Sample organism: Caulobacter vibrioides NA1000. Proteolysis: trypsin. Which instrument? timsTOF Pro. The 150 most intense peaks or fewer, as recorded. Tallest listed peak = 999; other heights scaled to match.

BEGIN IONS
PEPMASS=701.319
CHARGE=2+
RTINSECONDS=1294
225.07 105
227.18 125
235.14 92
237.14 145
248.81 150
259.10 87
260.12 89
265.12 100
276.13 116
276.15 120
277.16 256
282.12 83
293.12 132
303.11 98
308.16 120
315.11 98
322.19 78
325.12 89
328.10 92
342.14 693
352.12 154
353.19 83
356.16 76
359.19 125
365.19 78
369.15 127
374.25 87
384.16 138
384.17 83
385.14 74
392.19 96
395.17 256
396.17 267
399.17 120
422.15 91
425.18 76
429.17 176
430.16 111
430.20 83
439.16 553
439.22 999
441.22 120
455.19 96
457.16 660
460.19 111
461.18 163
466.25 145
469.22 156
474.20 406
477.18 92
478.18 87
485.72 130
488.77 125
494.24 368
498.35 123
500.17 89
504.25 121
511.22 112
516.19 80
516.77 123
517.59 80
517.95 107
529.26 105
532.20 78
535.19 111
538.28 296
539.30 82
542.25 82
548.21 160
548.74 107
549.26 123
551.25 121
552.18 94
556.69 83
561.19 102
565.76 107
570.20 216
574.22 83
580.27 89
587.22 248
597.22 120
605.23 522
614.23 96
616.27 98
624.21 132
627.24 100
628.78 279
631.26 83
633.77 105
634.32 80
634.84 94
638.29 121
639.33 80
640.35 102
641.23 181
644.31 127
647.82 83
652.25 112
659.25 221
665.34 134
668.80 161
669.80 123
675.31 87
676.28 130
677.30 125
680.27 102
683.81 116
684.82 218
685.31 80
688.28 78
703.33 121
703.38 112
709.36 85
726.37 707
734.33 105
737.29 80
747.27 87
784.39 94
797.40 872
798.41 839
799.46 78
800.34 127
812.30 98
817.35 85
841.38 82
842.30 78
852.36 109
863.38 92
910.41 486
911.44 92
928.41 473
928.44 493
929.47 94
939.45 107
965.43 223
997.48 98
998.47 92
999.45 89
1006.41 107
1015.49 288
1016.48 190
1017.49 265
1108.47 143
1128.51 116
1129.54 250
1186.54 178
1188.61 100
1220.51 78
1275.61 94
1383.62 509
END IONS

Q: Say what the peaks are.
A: 259.10 (internal SGN); 260.12 (internal AST); 276.15 (y2); 369.15 (b5-H2O); 439.22 (y3); 457.16 (b6-NH3); 474.20 (b6); 538.28 (y4); 587.22 (b7-H2O); 605.23 (b7); 628.78 (y12-NH3²⁺); 639.33 (y5); 659.25 (b8-NH3); 676.28 (b8); 726.37 (y6); 797.40 (y7); 798.41 (y7 isotope); 928.44 (y8); 997.48 (y9-H2O); 1015.49 (y9); 1108.47 (b12-H2O); 1129.54 (y10); 1186.54 (y11)

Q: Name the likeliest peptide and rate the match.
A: GASGNSMASTVYEK - high